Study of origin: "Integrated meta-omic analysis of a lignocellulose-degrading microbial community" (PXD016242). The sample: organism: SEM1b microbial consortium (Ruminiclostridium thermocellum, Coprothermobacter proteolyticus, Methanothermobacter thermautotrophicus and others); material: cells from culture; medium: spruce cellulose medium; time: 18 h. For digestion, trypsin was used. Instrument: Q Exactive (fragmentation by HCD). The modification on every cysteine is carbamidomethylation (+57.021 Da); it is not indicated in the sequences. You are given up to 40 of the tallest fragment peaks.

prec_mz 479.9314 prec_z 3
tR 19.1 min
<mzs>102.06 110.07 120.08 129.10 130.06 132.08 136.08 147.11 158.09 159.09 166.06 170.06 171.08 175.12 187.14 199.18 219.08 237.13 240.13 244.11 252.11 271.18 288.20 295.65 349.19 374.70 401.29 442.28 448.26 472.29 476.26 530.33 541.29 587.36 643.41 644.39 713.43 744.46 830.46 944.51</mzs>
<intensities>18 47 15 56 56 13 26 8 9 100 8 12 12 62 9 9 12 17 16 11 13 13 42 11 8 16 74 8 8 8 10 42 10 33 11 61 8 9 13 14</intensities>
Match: EKVHNWGWLLR
Posterior probability: 99%
Molecular formula: C68H100N20O15
Precursor mass error: +3.2 ppm
Matched intensity: 62%
Cleavages seen: 8 of 10
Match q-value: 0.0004
Source protein: Extracellular solute-binding protein family 1 (Cst_c26520, L7VS50)
Precursor neutral mass: 1436.772 Da
Annotation: a1 at 102.06, Imm-H at 110.07, y1-NH3 at 158.09, Imm-W at 159.09, y1 at 175.12, VH internal at 237.13, b2-H2O at 240.13, WG internal at 244.11, HN internal at 252.11, y2-NH3 at 271.18, y2 at 288.20, b5-H2O++ at 295.65, y3 at 401.29, b4-H2O at 476.26, y8++ at 541.29, y4 at 587.36, y5 at 644.39, y6 at 830.46, y7 at 944.51